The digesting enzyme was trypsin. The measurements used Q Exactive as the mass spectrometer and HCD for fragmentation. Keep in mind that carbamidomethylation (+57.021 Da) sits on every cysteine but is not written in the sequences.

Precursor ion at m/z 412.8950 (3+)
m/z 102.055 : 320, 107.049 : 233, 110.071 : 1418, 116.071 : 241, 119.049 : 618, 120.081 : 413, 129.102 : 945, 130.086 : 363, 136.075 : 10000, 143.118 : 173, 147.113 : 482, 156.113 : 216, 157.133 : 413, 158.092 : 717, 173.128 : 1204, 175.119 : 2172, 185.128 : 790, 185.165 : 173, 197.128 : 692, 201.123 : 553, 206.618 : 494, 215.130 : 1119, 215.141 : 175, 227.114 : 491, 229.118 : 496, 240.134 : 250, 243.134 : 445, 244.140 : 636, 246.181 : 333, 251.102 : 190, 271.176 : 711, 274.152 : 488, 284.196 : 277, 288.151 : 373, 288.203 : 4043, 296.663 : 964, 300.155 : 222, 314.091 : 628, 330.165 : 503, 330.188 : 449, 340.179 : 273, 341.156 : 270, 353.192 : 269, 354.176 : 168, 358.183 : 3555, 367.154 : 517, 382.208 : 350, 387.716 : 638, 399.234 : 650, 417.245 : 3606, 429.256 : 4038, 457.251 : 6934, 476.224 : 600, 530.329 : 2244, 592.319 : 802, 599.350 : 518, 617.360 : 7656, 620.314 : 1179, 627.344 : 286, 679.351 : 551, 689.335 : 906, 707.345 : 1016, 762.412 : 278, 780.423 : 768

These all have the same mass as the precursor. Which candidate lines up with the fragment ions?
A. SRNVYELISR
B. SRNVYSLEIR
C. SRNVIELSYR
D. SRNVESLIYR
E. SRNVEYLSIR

SRNVYSLEIR, listed as B. Count the b and y ions that match: 7 for A, 12 for B, 5 for C, 5 for D and 6 for E.

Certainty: firm
Fragment matches:
102.055 → Imm-E
136.075 → Imm-Y
158.092 → y1-NH3
173.128 → SL-CO internal
175.119 → y1
201.123 → SL internal
227.114 → b2-NH3
243.134 → LE internal
244.140 → b2
251.102 → YS internal
271.176 → y2-NH3
288.203 → y2
330.165 → SLE internal
330.188 → a3
341.156 → b3-NH3
354.176 → b6²⁺
358.183 → b3
399.234 → y3-H2O
417.245 → y3
429.256 → a4
457.251 → b4
530.329 → y4
592.319 → a5
599.350 → y5-H2O
617.360 → y5
620.314 → b5
679.351 → a6
689.335 → b6-H2O
707.345 → b6
762.412 → y6-H2O
780.423 → y6